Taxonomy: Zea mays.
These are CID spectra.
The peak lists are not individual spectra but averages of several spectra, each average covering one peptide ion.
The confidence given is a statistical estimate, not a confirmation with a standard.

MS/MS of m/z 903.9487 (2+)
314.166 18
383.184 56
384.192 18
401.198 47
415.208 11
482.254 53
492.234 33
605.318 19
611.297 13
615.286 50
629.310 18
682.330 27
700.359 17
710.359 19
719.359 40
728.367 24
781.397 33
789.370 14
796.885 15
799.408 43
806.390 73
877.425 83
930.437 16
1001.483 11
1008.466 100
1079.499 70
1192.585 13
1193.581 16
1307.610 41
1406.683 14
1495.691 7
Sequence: DVVSVDLAMASNLGSSNK
How sure: near certain, 99%
Next best: none
Modifications: none
Backbone bonds with an ion: 12 of 17
Fragment annotation: 1008.466 y(10)+ | 877.425 y(9)+ | 806.390 y(8)+ | 1079.499 y(11)+ | 383.184 b(4)-H2O+ | 482.254 b(5)-H2O+ | 615.286 b(6)+ | 401.198 b(4)+ | 799.408 b(8)+ | 1307.610 y(13)+ | 719.359 y(7)+ | 492.234 y(5)+ | 781.397 b(8)-H2O+ | 728.367 b(7)+ | 710.359 b(7)-H2O+ | 605.318 y(6)+ | 384.192 b(4)-H2O+ isotope | 314.166 b(3)+ | 930.437 b(9)+ | 1193.581 y(12)+ isotope | 796.885 y(16)++ | 789.370 y(8)-NH3+ | 1406.683 y(14)+ | 1192.585 y(12)+ | 415.208 internal-SVDL | 1001.483 b(10)+